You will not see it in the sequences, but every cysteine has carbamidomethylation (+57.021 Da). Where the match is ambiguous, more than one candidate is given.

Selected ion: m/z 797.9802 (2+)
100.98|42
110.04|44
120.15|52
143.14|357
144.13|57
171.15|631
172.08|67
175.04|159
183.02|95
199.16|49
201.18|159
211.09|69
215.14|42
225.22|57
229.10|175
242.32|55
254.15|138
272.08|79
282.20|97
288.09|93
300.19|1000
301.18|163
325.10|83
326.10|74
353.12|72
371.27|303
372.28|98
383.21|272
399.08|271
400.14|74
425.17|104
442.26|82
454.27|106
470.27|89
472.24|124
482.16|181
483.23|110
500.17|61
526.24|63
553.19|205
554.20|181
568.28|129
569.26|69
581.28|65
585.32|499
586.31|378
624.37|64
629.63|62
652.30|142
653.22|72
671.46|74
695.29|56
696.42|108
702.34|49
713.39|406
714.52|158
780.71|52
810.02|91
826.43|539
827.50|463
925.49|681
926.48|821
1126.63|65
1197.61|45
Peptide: AVEVATVVIQPTVLR, confident, 99%
Mods: none
Calculated mass: 1593.9454 Da
Precursor error: +0.3 ppm
Intensity explained: 53%
Backbone bonds with an ion: 9 of 14
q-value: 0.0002
Measured neutral mass: 1593.946 Da
Order taken from the database: A1-V2, A5-V7, P11-V13
Peak assignments:
100.98|42 "none"
110.04|44 "none"
120.15|52 "none"
143.14|357 "a2"
144.13|57 "none"
171.15|631 "b2"
172.08|67 "none"
175.04|159 "y1"
183.02|95 "none"
199.16|49 "none"
201.18|159 "none"
211.09|69 "none"
215.14|42 "none"
225.22|57 "none"
229.10|175 "none"
242.32|55 "none"
254.15|138 "none"
272.08|79 "a3"
282.20|97 "b3-H2O"
288.09|93 "y2"
300.19|1000 "b3"
301.18|163 "none"
325.10|83 "none"
326.10|74 "none"
353.12|72 "none"
371.27|303 "none"
372.28|98 "none"
383.21|272 "none"
399.08|271 "b4"
400.14|74 "b4 iso1"
425.17|104 "none"
442.26|82 "a5"
454.27|106 "y8-H2O++"
470.27|89 "b5 or y4-H2O"
472.24|124 "none"
482.16|181 "none"
483.23|110 "none"
500.17|61 "none"
526.24|63 "none"
553.19|205 "b6-H2O"
554.20|181 "none"
568.28|129 "y5-NH3"
569.26|69 "none"
581.28|65 "none"
585.32|499 "y5"
586.31|378 "none"
624.37|64 "none"
629.63|62 "none"
652.30|142 "b7-H2O"
653.22|72 "b7-H2O iso1"
671.46|74 "none"
695.29|56 "y6-H2O"
696.42|108 "y6-NH3"
702.34|49 "none"
713.39|406 "y6"
714.52|158 "y6 iso1"
780.71|52 "none"
810.02|91 "none"
826.43|539 "y7"
827.50|463 "none"
925.49|681 "y8"
926.48|821 "none"
1126.63|65 "none"
1197.61|45 "none"

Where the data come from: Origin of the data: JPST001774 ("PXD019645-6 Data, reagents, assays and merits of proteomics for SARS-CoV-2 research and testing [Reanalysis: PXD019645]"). Digestion of the proteins employed trypsin. Analysis was carried out on Orbitrap Fusion Lumos. Fragment tolerance: 0.5 m/z.